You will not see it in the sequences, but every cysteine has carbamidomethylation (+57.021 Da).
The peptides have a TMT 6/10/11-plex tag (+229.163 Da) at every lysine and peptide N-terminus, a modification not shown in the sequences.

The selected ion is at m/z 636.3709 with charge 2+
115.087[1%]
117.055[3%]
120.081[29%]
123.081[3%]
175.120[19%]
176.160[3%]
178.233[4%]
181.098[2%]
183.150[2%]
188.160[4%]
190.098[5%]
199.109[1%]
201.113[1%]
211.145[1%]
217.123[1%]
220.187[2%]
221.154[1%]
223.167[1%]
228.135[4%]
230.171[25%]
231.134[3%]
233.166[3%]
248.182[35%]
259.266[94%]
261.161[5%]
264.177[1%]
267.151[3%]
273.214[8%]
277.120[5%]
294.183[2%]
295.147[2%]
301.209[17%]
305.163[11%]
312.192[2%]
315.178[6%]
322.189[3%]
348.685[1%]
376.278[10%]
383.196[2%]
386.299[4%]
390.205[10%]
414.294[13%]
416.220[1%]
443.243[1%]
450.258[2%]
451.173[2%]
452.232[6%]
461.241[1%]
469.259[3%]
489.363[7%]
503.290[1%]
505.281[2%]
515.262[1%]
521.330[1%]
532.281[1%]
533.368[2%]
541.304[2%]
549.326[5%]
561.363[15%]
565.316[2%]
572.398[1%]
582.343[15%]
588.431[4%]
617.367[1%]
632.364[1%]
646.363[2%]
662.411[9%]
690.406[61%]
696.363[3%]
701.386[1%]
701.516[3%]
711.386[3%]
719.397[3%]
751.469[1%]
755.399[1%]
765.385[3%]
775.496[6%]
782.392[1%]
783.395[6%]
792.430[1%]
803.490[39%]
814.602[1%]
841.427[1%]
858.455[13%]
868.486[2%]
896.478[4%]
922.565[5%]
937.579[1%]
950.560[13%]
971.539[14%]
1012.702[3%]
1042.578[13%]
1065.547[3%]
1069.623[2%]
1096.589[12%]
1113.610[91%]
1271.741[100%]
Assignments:
y1: 175.120
y2: 322.189
y3: 469.259
y4: 582.343
y5: 711.386
y6: 858.455
y7: 971.539
b1: 301.209
b2: 414.294
b3: 561.363
b4: 690.406
b5: 803.490
b6: 950.560
y2-NH3: 305.163
y3-NH3: 452.232
y4-NH3: 565.316
y6-NH3: 841.427
a1: 273.214
a2: 386.299
a3: 533.368
a4: 662.411
a5: 775.496
a6: 922.565
p: 1271.741
int IFE: 390.205
int IFEL: 503.290
immonium F: 120.081
intact tag: 230.171
Putative peptide: AIFELFFR, probability 0.99
Modifications: only the fixed ones
Mass error: -0.3 ppm
Intensity explained: 53%
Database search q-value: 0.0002
From protein: Nicotinate phosphoribosyltransferase (pncB, O32090)
Residues: 36-43
Species: Bacillus subtilis
Observed mass: 1270.727 Da
Residues the ladder does not order: none

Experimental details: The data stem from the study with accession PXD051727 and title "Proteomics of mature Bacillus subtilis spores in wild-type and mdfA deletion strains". The sample is from Bacillus subtilis PY79. Sample details: strain: PY79; material: mature spores; extract: high pH reversed-phase peptide fraction; fraction: 8. The proteins had been digested by trypsin. MS instrument: Orbitrap Fusion.